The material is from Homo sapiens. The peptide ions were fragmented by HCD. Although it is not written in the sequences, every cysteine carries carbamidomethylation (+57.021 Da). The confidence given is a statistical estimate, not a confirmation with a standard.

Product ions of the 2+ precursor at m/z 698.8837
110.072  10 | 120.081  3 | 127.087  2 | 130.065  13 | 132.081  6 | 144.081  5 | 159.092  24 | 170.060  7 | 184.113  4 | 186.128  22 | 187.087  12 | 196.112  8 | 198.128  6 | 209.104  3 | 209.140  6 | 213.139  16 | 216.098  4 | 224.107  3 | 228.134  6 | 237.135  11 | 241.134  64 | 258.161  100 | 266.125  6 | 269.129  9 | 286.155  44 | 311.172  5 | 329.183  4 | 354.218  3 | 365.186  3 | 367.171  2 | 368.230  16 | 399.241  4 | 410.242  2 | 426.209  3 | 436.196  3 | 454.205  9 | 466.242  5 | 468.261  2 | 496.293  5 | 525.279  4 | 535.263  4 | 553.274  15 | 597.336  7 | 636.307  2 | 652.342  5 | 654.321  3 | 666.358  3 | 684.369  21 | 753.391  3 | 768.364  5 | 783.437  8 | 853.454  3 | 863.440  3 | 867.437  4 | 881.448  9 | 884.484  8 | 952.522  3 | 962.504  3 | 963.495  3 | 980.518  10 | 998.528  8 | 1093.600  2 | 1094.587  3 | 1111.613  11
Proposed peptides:
1) WVLNTVSTGAHVL (prob. 99%)
Modified residues: none
Calculated mass: 1395.7510 Da
Share of listed intensity explained: 54%
Backbone bonds with an ion: 8 of 12
Protein's organism: Homo sapiens
Neutral mass: 1395.753 Da
Ion assignments: y3 = 368.230; y5 = 496.293; y6 = 597.336; y7 = 684.369; y8 = 783.437; y9 = 884.484; y10 = 998.528; y11 = 1111.613; b2 = 286.155; b3 = 399.241; y7-H2O = 666.358; y10-H2O = 980.518; y11-H2O = 1093.600; y11-NH3 = 1094.587; a2 = 258.161; internal-AH = 209.104; internal-HV-CO = 209.140; internal-NT = 216.098; internal-LN = 228.134; internal-HV = 237.135; internal-GAH = 266.125; internal-LNT-H2O = 311.172; internal-LNT = 329.183; internal-TGAH = 367.171; immonium H = 110.072; immonium W = 159.092